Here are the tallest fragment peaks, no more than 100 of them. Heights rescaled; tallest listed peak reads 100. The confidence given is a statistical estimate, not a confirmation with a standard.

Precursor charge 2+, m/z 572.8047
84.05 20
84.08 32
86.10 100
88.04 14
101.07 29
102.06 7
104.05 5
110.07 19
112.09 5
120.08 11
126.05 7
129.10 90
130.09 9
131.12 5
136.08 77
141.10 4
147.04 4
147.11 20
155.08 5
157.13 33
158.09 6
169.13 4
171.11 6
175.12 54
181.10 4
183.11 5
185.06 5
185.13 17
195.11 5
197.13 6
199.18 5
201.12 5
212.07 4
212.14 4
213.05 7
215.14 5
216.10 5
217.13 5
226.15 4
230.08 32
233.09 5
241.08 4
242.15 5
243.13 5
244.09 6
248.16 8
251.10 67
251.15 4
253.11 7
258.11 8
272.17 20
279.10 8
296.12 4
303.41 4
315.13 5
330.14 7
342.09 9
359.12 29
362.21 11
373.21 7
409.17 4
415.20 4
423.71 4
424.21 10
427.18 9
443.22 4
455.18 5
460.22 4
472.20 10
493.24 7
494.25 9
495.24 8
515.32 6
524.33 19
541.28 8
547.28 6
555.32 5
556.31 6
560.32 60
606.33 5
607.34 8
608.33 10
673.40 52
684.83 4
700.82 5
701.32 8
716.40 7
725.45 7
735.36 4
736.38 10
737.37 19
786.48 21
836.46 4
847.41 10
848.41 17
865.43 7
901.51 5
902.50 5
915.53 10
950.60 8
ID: DNELIGQTVR
ID confidence: 0.99
Modified residues: none | Formula: C47H81N15O18 | Calculated mass: 1143.5884 Da | Error: +5.6 ppm | Intensity explained: 36% | Bond coverage: 5 of 9 | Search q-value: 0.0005 | Protein: Transcription elongation factor SPT5 (SUPT5H, O00267) | Protein positions: 702-711 | Protein's organism: Homo sapiens | Observed mass: 1143.595 Da | Order not fixed by the main ion series: D1-N2, G6-V9
Peak labels: 84.05: imm. E-H2O; 86.10: imm. L/I; 88.04: a1; 101.07: imm. Q; 102.06: imm. E; 112.09: imm. R-NH3; 158.09: y1-NH3; 175.12: y1; 212.07: b2-H2O; 213.05: b2-NH3; 230.08: b2; 342.09: b3-NH3; 359.12: b3; 455.18: b4-NH3; 472.20: b4; 560.32: y5; 673.40: y6; 786.48: y7; 915.53: y8

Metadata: Source organism: Homo sapiens. Proteins were digested with trypsin. Instrument and fragmentation method: Q Exactive HF, HCD.